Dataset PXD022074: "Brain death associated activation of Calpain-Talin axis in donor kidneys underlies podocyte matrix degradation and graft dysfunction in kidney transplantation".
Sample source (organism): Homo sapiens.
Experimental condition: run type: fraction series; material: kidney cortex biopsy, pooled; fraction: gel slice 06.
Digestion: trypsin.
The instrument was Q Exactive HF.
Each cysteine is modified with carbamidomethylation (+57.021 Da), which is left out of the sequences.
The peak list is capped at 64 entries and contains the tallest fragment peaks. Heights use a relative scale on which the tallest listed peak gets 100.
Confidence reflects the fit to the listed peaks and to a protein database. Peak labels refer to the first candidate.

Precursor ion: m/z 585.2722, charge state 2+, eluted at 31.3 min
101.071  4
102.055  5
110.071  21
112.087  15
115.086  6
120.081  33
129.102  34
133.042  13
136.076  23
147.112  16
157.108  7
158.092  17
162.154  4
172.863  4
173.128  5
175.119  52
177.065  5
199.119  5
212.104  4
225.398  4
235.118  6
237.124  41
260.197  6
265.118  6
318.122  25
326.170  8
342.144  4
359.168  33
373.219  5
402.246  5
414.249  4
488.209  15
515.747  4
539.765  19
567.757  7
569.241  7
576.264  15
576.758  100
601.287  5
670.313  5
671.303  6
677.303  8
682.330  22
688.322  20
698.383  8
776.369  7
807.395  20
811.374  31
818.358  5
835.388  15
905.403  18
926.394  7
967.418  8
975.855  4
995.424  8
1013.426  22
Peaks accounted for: 175.119 y1, 569.241 y4, 682.330 y5, 811.374 y6, 926.394 y7, 1013.426 y8, 359.168 b3, 488.209 b4, 601.287 b5, 688.322 b6, 835.388 b7, 995.424 b8, 157.108 y1-H2O, 158.092 y1-NH3, 318.122 y2-NH3, 342.144 b3-NH3, 670.313 b6-H2O, 671.303 b6-NH3, 818.358 b7-NH3, 807.395 a7, 967.418 a8, 576.264 p-H2O(2+), 576.758 p-NH3(2+), 102.055 imm(E), 112.087 imm(R-NH3), 120.081 imm(F), 133.042 imm(C(cam))
Candidates, best first:
1) RSDELSFCR (prob. 0.99)
Mods: only the fixed ones
Molecular formula: C47H76N16O17S
Calculated monoisotopic mass: 1168.5295 Da
Mass error: +0.3 ppm
Intensity explained: 64%
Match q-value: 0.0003
Stretches of unproven order: none